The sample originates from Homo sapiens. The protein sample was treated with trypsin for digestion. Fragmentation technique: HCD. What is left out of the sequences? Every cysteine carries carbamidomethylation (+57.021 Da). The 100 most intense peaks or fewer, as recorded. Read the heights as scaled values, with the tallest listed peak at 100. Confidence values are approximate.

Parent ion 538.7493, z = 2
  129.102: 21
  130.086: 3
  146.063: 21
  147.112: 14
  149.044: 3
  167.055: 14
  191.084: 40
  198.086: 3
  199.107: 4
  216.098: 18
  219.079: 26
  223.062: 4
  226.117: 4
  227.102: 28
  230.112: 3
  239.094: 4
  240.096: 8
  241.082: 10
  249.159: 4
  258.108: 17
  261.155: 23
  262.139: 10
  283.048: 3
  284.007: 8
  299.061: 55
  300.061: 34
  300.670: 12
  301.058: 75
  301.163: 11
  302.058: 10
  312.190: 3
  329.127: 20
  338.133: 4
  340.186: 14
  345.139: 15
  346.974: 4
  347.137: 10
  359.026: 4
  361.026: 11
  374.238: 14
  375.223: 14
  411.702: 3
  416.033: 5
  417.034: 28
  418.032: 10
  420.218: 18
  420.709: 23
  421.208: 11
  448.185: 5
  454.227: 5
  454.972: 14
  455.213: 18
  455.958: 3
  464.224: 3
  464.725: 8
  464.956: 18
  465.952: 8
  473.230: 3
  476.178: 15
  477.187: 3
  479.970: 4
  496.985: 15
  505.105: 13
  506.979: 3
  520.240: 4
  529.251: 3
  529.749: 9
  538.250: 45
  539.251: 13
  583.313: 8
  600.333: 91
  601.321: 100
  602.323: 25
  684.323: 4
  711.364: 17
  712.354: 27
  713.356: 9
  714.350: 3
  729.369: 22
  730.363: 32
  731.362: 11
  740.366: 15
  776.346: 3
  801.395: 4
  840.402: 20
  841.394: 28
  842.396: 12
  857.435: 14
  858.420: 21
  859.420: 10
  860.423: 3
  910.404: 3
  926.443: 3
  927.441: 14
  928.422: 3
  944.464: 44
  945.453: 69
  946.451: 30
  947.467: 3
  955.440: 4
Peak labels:
m/z 601.321: y5
m/z 945.453: y8
m/z 191.084: a2
m/z 730.363: y6
m/z 946.451: y8 isotope
m/z 841.394: y7-NH3
m/z 712.354: y6-H2O
m/z 219.079: b2
m/z 602.323: y5 isotope
m/z 420.709: y7-H2O^2+
m/z 858.420: y7
m/z 129.102: y1-H2O
m/z 840.402: y7-H2O
m/z 329.127: b3-H2O
m/z 455.213: int PEIN[+0.9840]
m/z 476.178: b4
m/z 345.139: int SQE
m/z 375.223: y3
m/z 147.112: y1
m/z 927.441: y8-H2O
m/z 340.186: int PEI
m/z 842.396: y7-NH3 isotope
m/z 301.163: y5^2+
m/z 421.208: y7-H2O^2+ isotope
m/z 731.362: y6 isotope
m/z 347.137: b3
m/z 859.420: y7 isotope
m/z 262.139: y2
m/z 713.356: y6-H2O isotope
m/z 529.749: prec-H2O^2+
m/z 583.313: y5-H2O
m/z 448.185: a4
m/z 473.230: y8^2+
m/z 860.423: y7 2nd isotope
m/z 130.086: y1-NH3
m/z 464.224: y8-H2O^2+
m/z 928.422: y8-NH3
Suggested sequence: MSQEPEIN[+0.9840]K (very strong)
Formula: C44H73N11O18S
Calculated mass: 1075.4856 Da
Error: -1.4 ppm
Backbone bonds with an ion: 7 of 8